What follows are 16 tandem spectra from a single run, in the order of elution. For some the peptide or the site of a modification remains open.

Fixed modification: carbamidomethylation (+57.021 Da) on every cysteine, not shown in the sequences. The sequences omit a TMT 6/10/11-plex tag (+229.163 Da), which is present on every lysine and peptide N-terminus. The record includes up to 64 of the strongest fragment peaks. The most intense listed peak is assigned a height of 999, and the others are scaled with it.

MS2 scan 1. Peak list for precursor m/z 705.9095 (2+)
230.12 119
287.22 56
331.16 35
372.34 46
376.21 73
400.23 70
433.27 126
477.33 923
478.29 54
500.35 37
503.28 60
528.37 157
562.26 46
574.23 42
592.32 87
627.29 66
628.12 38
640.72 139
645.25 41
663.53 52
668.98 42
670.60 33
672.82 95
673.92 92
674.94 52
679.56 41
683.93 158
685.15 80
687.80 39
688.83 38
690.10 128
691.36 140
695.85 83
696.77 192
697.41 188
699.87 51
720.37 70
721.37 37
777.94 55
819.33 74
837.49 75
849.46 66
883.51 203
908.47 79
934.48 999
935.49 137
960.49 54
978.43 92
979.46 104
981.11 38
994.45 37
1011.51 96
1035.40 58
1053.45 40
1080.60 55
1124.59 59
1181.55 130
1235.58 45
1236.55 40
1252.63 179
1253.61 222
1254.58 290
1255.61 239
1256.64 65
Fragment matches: [(331.16, "b1"), (376.21, "y1"), (433.27, "y2"), (503.28, "b3"), (562.26, "y3"), (574.23, "b4"), (690.10, "y4"), (696.77, "prec-18^2+"), (837.49, "y5"), (849.46, "b6"), (908.47, "y6"), (960.49, "b7-18"), (978.43, "b7"), (979.46, "y7"), (1035.40, "b8"), (1080.60, "y8")]
Candidate: TTAAFQQ(deam)GK 0.99
PTMs: deamidation on Q7
Error: +8.8 ppm
Protein's organism: Homo sapiens
Residues the ladder does not order: none

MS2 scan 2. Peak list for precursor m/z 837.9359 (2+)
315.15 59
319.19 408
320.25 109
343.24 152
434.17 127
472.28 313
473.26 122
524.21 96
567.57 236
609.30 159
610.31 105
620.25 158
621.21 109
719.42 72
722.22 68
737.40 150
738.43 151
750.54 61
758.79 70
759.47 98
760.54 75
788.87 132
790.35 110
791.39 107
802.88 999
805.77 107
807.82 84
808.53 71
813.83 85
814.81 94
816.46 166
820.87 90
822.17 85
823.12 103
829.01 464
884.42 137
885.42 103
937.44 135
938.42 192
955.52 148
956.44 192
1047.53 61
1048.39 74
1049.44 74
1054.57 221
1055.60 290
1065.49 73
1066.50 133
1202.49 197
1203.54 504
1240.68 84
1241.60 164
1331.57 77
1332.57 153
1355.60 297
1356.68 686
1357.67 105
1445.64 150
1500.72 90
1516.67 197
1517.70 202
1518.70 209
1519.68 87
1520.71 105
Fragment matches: [(315.15, "a1"), (319.19, "y3"), (343.24, "b1"), (434.17, "y4"), (472.28, "b2"), (473.26, "b2 13C"), (609.30, "b3"), (620.25, "y6"), (737.40, "b4"), (750.54, "b12^2+"), (790.35, "y8"), (884.42, "b5"), (937.44, "y9"), (938.42, "b6-17"), (955.52, "b6"), (1047.53, "y10-18"), (1048.39, "y10-17"), (1054.57, "b7"), (1065.49, "y10"), (1202.49, "y11"), (1240.68, "b9"), (1331.57, "y12"), (1355.60, "b10")]
Candidate: LEHQFAVGEDSGR picked at isotope +1 0.99
PTMs: only the fixed ones
Protein's organism: Homo sapiens
Residues the ladder does not order: G8-E9, S11-G12

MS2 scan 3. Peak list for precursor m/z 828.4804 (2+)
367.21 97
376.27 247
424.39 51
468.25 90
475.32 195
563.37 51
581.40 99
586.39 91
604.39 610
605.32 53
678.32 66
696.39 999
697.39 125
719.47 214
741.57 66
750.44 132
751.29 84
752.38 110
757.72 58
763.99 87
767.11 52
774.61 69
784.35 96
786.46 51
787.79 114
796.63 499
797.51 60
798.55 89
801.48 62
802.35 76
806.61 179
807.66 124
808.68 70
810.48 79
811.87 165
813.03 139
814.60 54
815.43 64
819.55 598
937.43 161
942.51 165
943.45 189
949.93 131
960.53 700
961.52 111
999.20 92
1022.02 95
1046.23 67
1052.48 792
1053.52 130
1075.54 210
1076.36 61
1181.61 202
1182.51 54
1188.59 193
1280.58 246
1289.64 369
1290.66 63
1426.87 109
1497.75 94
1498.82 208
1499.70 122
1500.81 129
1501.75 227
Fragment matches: [(367.21, "b1"), (376.27, "y1"), (468.25, "b2"), (475.32, "y2"), (563.37, "b3-18"), (581.40, "b3"), (586.39, "y3-18"), (604.39, "y3"), (605.32, "y3 13C"), (678.32, "b4-18"), (696.39, "b4"), (697.39, "b4 13C"), (719.47, "y4"), (814.60, "y5-18"), (815.43, "y5-17"), (819.55, "prec-18^2+"), (937.43, "b6"), (942.51, "y6-18"), (943.45, "y6-17"), (960.53, "y6"), (961.52, "y6 13C"), (1052.48, "b7"), (1053.52, "b7 13C"), (1075.54, "y7"), (1076.36, "y7 13C"), (1181.61, "b8"), (1182.51, "b8 13C"), (1188.59, "y8"), (1280.58, "b9"), (1289.64, "y9"), (1290.66, "y9 13C")]
Candidate: HTLN(deam)QIDEVK 0.98
PTMs: deamidation on N4
Error: +10.1 ppm
Protein's organism: Homo sapiens
Residues the ladder does not order: Q5-I6

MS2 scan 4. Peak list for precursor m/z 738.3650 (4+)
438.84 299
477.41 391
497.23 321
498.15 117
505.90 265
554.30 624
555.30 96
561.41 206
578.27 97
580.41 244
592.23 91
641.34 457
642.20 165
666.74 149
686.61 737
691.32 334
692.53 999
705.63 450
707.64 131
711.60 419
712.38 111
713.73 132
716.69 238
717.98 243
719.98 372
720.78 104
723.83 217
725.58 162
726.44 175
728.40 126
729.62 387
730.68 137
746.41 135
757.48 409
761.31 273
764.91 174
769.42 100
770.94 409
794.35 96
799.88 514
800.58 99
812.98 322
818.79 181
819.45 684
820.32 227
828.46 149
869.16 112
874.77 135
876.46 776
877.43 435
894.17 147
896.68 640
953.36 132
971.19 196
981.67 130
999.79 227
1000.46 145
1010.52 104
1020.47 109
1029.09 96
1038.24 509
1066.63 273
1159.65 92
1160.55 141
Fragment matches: [(477.41, "y11^2+"), (497.23, "y5"), (498.15, "y5 13C"), (505.90, "y12^2+"), (554.30, "y6"), (555.30, "y6 13C"), (578.27, "b4"), (641.34, "y7"), (642.20, "y7 13C"), (691.32, "b5"), (712.38, "y8"), (769.42, "y9"), (819.45, "b6"), (820.32, "b6 13C"), (876.46, "b7"), (877.43, "b7 13C"), (896.68, "y20^2+"), (953.36, "y11"), (971.19, "b18^2+"), (981.67, "y22^2+"), (1010.52, "y12"), (1038.24, "y23^2+"), (1066.63, "y24^2+"), (1159.65, "b10")]
Candidate: GFSGLQGP(ox)P(ox)GPP(ox)GSP(ox)GEQGPSGASGPAGPR 0.35

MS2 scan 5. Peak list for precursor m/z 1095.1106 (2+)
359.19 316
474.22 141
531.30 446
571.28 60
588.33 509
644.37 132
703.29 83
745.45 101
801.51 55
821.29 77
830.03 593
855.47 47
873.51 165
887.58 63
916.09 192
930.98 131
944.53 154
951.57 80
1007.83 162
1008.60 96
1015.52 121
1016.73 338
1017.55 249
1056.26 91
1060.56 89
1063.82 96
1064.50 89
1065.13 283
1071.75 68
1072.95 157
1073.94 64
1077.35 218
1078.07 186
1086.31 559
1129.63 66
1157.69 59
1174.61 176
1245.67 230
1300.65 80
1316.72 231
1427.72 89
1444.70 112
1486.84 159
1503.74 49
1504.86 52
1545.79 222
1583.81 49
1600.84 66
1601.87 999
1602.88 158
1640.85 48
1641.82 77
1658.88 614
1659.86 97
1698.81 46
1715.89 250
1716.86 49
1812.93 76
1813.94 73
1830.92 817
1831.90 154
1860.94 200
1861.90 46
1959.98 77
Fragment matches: [(359.19, "y3"), (474.22, "y4"), (531.30, "b3"), (571.28, "y5-17"), (588.33, "y5"), (644.37, "b4"), (703.29, "y6"), (745.45, "b5"), (801.51, "b11^2+"), (830.03, "y13^2+"), (855.47, "b6-18"), (873.51, "b6"), (887.58, "y14^2+"), (916.09, "b13^2+"), (930.98, "y15^2+"), (944.53, "b7"), (951.57, "b14^2+"), (1015.52, "b8"), (1060.56, "y7"), (1086.31, "prec-18^2+"), (1129.63, "b9"), (1157.69, "y8-17"), (1174.61, "y8"), (1245.67, "y9"), (1316.72, "y10"), (1427.72, "y11-17"), (1444.70, "y11"), (1486.84, "b10"), (1545.79, "y12"), (1583.81, "b11-18"), (1601.87, "b11"), (1602.88, "b11 13C"), (1640.85, "y13-18"), (1641.82, "y13-17"), (1658.88, "y13"), (1659.86, "y13 13C"), (1698.81, "b12-17"), (1715.89, "b12"), (1716.86, "b12 13C"), (1812.93, "b13-18"), (1830.92, "b13"), (1831.90, "b13 13C"), (1860.94, "y15"), (1861.90, "y15 13C")]
Candidate: VSDLTQAANKN(deam)NDALR 0.95
PTMs: deamidation on N11
Error: +9.7 ppm
Protein's organism: Homo sapiens
Residues the ladder does not order: L15-R16

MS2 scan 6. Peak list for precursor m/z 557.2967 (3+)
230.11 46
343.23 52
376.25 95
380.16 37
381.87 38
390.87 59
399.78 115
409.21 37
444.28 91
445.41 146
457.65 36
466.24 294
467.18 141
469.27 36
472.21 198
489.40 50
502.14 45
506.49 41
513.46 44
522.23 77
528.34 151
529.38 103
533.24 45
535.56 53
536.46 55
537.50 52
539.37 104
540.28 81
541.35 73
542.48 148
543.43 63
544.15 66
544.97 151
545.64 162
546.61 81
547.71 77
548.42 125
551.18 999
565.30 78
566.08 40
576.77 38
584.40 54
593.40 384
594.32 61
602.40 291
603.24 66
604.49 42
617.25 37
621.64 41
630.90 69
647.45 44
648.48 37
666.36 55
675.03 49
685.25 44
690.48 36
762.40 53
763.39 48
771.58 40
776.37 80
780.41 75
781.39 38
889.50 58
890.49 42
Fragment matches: [(343.23, "b1"), (390.87, "y7^2+"), (409.21, "y3"), (445.41, "b6^2+"), (466.24, "y4"), (551.18, "prec-18^3+"), (565.30, "y5"), (593.40, "b9-18^2+"), (602.40, "b9^2+"), (666.36, "y6"), (776.37, "b5"), (780.41, "y7"), (781.39, "y7 13C"), (889.50, "b6"), (890.49, "b6 13C")]
Candidate: LGESCINTVGSFR picked at isotope +1 0.99
PTMs: only the fixed ones
Protein's organism: Homo sapiens
Residues the ladder does not order: G2-C5, S11-R13

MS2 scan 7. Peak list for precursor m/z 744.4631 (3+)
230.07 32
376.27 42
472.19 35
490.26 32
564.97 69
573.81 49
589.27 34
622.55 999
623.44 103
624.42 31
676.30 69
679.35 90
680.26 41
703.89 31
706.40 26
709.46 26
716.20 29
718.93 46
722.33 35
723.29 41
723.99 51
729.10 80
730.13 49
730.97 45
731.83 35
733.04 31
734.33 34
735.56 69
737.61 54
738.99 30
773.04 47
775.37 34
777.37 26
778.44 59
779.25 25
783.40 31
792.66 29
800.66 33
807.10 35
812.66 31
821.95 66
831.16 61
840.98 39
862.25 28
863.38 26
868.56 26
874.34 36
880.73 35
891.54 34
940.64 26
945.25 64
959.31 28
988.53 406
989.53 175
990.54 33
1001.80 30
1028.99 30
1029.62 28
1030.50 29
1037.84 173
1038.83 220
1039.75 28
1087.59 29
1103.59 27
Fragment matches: [(376.27, "y1"), (490.26, "y2"), (589.27, "y3"), (622.55, "b7^2+"), (676.30, "y4"), (679.35, "b8^2+"), (729.10, "b9^2+"), (775.37, "y5"), (988.53, "y7"), (989.53, "y7 13C"), (1103.59, "y8")]
Candidate: LEVSLKN(deam)NVVSVNK 0.65; LEVSLKNN(deam)VVSVNK 0.30
Protein's organism: Homo sapiens

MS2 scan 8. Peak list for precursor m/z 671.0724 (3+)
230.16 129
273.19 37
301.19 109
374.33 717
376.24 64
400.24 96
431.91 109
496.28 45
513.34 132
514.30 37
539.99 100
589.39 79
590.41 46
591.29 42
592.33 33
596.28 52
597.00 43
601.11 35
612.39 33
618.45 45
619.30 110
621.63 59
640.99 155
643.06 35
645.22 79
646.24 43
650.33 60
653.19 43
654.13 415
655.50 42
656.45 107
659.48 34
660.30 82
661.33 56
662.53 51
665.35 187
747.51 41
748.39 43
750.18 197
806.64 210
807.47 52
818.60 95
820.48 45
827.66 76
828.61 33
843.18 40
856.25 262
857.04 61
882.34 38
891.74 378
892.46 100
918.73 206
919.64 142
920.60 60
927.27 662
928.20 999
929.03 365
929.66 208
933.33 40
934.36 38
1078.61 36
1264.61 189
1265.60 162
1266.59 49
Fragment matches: nothing assigned
Candidate: no peptide assigned

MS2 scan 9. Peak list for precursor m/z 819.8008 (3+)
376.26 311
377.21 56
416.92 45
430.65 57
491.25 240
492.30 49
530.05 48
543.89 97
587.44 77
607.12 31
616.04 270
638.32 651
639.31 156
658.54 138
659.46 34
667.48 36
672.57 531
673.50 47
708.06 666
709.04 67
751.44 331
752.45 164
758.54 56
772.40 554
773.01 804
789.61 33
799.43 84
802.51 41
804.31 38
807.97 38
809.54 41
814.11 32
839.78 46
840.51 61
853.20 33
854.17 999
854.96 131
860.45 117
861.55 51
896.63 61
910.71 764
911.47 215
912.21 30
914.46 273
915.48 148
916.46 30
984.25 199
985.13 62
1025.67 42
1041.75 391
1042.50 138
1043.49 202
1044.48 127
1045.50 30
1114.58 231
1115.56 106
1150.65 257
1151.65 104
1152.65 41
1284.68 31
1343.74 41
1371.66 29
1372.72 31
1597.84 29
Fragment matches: nothing assigned
Candidate: no confident match

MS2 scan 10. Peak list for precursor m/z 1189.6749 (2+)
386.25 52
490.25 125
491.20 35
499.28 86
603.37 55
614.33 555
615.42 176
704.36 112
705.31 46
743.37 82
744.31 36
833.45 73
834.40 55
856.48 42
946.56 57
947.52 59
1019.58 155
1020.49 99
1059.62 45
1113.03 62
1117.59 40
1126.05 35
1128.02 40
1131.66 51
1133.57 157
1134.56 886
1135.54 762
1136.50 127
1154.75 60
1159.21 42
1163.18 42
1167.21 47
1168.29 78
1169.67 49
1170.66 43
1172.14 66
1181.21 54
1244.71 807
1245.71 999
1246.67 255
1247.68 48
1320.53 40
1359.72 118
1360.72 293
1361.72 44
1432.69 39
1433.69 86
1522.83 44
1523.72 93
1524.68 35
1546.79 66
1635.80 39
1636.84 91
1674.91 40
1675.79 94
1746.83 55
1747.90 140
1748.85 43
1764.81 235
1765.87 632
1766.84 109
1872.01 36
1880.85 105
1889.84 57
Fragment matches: [(386.25, "b2"), (490.25, "y3"), (491.20, "y3 13C"), (499.28, "b3"), (603.37, "y4"), (614.33, "b4"), (615.42, "b4 13C"), (704.36, "y5"), (705.31, "y5 13C"), (743.37, "b5"), (744.31, "b5 13C"), (833.45, "y6"), (856.48, "b6"), (946.56, "y7"), (1019.58, "b7"), (1020.49, "b7 13C"), (1059.62, "y8"), (1117.59, "b8-17"), (1134.56, "b8"), (1135.54, "b8 13C"), (1169.67, "y9-18"), (1244.71, "y10"), (1359.72, "y11"), (1432.69, "b11"), (1522.83, "y12"), (1635.80, "y13"), (1674.91, "b13"), (1746.83, "y14-18"), (1747.90, "y14-17 or a14"), (1764.81, "y14"), (1872.01, "b15-17")]
Candidate: VGLN(deam)ELYN(deam)GQILETIGGK 0.98
PTMs: deamidation on N4 and deamidation on N8
Error: +8.7 ppm
Protein's organism: Homo sapiens
Residues the ladder does not order: V1-G2, G9-Q10, G16-K18

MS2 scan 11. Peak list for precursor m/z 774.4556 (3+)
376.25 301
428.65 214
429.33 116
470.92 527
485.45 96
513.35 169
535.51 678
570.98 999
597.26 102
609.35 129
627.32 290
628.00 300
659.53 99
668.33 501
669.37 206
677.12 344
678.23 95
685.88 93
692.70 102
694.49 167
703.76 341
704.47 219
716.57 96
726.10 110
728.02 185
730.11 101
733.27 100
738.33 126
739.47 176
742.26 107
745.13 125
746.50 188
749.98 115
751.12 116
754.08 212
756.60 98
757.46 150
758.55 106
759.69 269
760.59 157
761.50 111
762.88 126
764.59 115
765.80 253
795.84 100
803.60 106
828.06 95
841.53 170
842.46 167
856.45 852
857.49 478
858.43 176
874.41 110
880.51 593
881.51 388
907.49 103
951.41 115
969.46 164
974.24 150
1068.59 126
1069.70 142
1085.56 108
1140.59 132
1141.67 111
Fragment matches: [(376.25, "y1"), (485.45, "y6^2+"), (513.35, "y2"), (570.98, "b8^2+"), (627.32, "b9^2+ or y9^2+"), (677.12, "b10^2+"), (841.53, "b5"), (856.45, "y5"), (857.49, "y5 13C"), (969.46, "y6"), (1068.59, "y7"), (1069.70, "b7"), (1140.59, "b8"), (1141.67, "b8 13C")]
Candidate: QIQELVEAIVLPMN(deam)HK 0.85
PTMs: deamidation on N14
Error: +9.4 ppm
Protein's organism: Homo sapiens
Residues the ladder does not order: Q1-L5, V6-E7, P12-N14

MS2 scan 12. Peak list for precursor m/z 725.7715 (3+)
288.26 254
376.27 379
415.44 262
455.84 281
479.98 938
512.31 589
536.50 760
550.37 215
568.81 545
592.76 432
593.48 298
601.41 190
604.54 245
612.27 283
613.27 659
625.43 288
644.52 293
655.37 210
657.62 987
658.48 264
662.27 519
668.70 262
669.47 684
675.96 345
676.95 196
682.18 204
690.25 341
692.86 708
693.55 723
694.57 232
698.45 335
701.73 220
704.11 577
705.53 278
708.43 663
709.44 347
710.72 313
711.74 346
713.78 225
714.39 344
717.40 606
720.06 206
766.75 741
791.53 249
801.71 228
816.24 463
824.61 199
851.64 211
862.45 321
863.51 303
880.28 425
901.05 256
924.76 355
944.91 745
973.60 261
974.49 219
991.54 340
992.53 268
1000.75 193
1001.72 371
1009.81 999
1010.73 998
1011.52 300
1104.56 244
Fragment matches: [(288.26, "y2"), (415.44, "b3^2+"), (479.98, "b4^2+"), (536.50, "b5^2+"), (644.52, "y5"), (657.62, "b7^2+"), (692.86, "b8^2+"), (720.06, "prec-18^3+"), (766.75, "b9^2+"), (791.53, "y6"), (816.24, "b10^2+"), (862.45, "y7"), (880.28, "b11^2+"), (944.91, "b12^2+"), (991.54, "y8"), (992.53, "y8 13C"), (1104.56, "y9")]
Candidate: VKE(me)EIIEAFVQELR 0.75; VKEE(me)IIEAFVQELR 0.15
Protein's organism: Homo sapiens

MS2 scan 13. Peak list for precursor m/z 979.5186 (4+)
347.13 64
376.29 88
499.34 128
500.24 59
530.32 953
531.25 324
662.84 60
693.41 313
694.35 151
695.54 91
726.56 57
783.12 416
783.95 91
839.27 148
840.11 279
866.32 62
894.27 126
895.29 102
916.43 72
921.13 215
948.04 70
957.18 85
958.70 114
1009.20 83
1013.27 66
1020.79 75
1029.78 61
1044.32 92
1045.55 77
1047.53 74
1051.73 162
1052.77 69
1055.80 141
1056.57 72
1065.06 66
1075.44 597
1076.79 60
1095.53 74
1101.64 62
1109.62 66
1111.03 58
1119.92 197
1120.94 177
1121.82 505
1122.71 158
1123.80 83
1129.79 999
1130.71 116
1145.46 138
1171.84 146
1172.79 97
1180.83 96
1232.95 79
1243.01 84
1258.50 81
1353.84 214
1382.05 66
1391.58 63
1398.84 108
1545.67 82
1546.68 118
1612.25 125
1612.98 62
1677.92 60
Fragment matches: [(347.13, "y4^2+"), (376.29, "y1"), (499.34, "b3"), (530.32, "y3"), (531.25, "y3 13C"), (693.41, "y4"), (694.35, "y4 13C"), (783.12, "b13^2+"), (921.13, "b15^2+"), (1051.73, "b8"), (1052.77, "b8 13C"), (1055.80, "b18-18^2+"), (1065.06, "b18^2+"), (1119.92, "y17^2+"), (1171.84, "b20^2+"), (1232.95, "y19^2+"), (1612.25, "b27^2+"), (1677.92, "b14")]
Candidate: GLVPVLENSQGQLIYESAITCEYLDEAYPGK 0.90
PTMs: only the fixed ones
Error: +9.9 ppm
Protein's organism: Homo sapiens
Residues the ladder does not order: G1-V3, P4-N8, S9-Q12, E16-A18, I19-T20, C21-A27, P29-G30

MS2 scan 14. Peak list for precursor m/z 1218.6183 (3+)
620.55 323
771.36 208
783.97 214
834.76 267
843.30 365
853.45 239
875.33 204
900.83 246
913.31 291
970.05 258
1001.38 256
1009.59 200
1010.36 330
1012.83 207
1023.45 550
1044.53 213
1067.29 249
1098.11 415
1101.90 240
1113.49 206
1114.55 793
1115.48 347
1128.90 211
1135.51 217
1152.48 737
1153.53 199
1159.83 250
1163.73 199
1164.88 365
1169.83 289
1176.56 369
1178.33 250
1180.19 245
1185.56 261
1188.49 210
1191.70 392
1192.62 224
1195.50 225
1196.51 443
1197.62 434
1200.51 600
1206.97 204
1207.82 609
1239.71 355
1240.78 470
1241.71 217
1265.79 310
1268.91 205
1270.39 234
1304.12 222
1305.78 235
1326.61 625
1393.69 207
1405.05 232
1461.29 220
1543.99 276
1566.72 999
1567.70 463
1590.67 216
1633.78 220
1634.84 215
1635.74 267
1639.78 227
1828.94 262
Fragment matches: [(771.36, "b5"), (783.97, "y12^2+"), (853.45, "y5"), (913.31, "y14^2+"), (970.05, "y15^2+"), (1001.38, "b7"), (1023.45, "y7"), (1044.53, "b16^2+"), (1101.90, "b17^2+"), (1114.55, "b8"), (1115.48, "b8 13C"), (1135.51, "y8-17"), (1152.48, "y8"), (1153.53, "y8 13C"), (1164.88, "y18^2+"), (1185.56, "a9"), (1195.50, "b19^2+ or b9-18"), (1265.79, "y9"), (1270.39, "y20^2+"), (1326.61, "b10"), (1566.72, "y12"), (1567.70, "y12 13C"), (1639.78, "b27^2+"), (1828.94, "b14")]
Candidate: SPEEVTELVLDNCLCVN(deam)GEIEGLNDTFK 0.85
PTMs: deamidation on N17
Error: +11.9 ppm
Protein's organism: Homo sapiens
Residues the ladder does not order: S1-V5, T6-E7, V9-L10, D11-C13, C15-V16, G18-E19, G22-L23, N24-F27

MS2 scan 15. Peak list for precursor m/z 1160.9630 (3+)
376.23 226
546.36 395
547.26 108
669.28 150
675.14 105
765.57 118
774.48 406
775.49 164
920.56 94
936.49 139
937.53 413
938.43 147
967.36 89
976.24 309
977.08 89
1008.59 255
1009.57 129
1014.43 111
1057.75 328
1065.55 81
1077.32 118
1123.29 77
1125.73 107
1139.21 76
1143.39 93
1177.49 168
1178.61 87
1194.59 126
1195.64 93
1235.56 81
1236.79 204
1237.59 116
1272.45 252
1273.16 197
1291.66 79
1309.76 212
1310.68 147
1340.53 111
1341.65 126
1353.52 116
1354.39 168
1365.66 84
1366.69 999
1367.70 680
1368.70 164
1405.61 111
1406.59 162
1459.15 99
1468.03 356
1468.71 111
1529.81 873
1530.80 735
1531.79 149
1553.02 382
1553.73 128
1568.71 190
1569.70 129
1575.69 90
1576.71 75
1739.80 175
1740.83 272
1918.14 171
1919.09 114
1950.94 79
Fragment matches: [(376.23, "y1"), (546.36, "y3"), (547.26, "y3 13C"), (669.28, "b3"), (765.57, "b11^2+"), (774.48, "y5"), (775.49, "y5 13C"), (920.56, "y6-17"), (936.49, "b6"), (937.53, "y6"), (938.43, "y6 13C"), (976.24, "y16^2+"), (1008.59, "y7"), (1009.57, "y7 13C"), (1057.75, "y17^2+"), (1065.55, "b7"), (1077.32, "b18-18^2+"), (1194.59, "y8"), (1195.64, "y8 13C"), (1235.56, "b9-18"), (1236.79, "b20^2+"), (1272.45, "b21^2+ or y21^2+"), (1291.66, "y9-18"), (1309.76, "y9"), (1310.68, "y9 13C"), (1353.52, "b22^2+"), (1366.69, "b10"), (1367.70, "b10 13C"), (1406.59, "y24^2+"), (1468.03, "b24^2+"), (1529.81, "b11"), (1530.80, "b11 13C"), (1553.02, "b26^2+"), (1739.80, "b13"), (1740.83, "y14"), (1950.94, "y16")]
Candidate: YIYGPIESTIYPISGSSLDWAYDLGIK picked at isotope +1 0.99
PTMs: only the fixed ones
Protein's organism: Homo sapiens
Residues the ladder does not order: Y1-Y3, G4-I6, S8-I10, P12-I13, S14-L18, D23-L24, G25-I26

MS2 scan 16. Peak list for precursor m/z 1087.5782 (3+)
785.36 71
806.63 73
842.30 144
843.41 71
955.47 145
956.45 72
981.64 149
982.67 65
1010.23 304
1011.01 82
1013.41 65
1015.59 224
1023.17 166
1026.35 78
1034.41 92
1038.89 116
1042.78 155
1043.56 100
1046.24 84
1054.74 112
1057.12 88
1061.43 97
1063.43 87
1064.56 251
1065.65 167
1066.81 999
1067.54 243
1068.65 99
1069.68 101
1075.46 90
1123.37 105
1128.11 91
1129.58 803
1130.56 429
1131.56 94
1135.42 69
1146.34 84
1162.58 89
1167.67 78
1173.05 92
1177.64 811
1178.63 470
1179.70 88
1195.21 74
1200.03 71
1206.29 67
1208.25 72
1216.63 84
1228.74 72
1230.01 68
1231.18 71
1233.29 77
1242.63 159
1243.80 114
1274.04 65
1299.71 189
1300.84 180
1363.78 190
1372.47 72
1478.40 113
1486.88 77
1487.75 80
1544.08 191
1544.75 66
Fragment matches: [(981.64, "b17^2+"), (1010.23, "b18^2+"), (1015.59, "y9"), (1042.78, "y20^2+"), (1064.56, "b8"), (1065.65, "b8 13C"), (1066.81, "b19^2+"), (1129.58, "y10"), (1130.56, "y10 13C"), (1177.64, "b9"), (1178.63, "b9 13C"), (1228.74, "b22^2+"), (1242.63, "y11"), (1243.80, "y11 13C"), (1299.71, "y12"), (1300.84, "y12 13C"), (1478.40, "b27-18^2+"), (1487.75, "b27^2+"), (1544.08, "b28^2+")]
Candidate: AFADAMEVIPSTLAEN(deam)AGLNPISTVTELR 0.75

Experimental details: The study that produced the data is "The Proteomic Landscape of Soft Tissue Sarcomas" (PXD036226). Biological source: Homo sapiens. Digestion was done with trypsin. Peptides were fragmented with CID and the spectra were recorded on Orbitrap Fusion Lumos. Fragments were measured at unit resolution, so match them within 0.5 m/z.